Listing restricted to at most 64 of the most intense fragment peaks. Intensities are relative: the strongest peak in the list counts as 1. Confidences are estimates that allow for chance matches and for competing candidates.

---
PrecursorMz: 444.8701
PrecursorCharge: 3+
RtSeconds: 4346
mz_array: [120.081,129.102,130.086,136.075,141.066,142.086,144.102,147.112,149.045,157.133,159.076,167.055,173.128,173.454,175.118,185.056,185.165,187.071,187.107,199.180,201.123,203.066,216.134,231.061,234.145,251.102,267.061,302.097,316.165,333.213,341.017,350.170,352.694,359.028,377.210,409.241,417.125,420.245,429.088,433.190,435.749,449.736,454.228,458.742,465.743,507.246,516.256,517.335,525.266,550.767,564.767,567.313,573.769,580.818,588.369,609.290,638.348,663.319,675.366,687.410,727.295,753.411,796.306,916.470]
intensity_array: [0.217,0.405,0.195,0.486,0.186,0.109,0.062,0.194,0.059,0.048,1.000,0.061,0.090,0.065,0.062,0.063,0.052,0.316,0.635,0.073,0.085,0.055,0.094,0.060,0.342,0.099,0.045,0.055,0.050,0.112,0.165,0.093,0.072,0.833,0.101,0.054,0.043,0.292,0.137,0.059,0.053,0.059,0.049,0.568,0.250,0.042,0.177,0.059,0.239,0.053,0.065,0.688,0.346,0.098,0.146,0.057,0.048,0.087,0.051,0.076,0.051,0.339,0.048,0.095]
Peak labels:
159.08,a2
567.31,y5
187.11,int(SV)
458.74,y7++
136.08,imm. Y
129.10,y1-H2O
573.77,y9++
234.15,y2
753.41,y6
187.07,b2
420.25,y4
120.08,imm. F
130.09,y1-NH3
147.11,y1
516.26,y8++
333.21,y3
377.21,y6++
916.47,y7
216.13,y2-H2O
350.17,int(YK[Carboxymethyl])
564.77,y9-H2O++
231.06,int(DD)
449.74,y7-H2O++
609.29,y10++
203.07,int(DD-CO)
302.10,b3
417.13,b4
507.25,y8-H2O++
Best candidate: DADDYK[Carboxymethyl]FSVSK, 75%

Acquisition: Study of urolithin metabolism by gut Enterocloster species. Cultures of E. asparagiformis, E. citroniae and E. pacaense were treated with urolithin M6 or DMSO vehicle, and untargeted proteomics was used to find proteins induced by the urolithin, leading to a 10-hydroxy urolithin dehydroxylase operon (uxd). Conditions of this sample: material: cell lysate; treatment: vehicle (DMSO); time: 4 h. Protease used: trypsin. The instrument in this experiment was Orbitrap Fusion.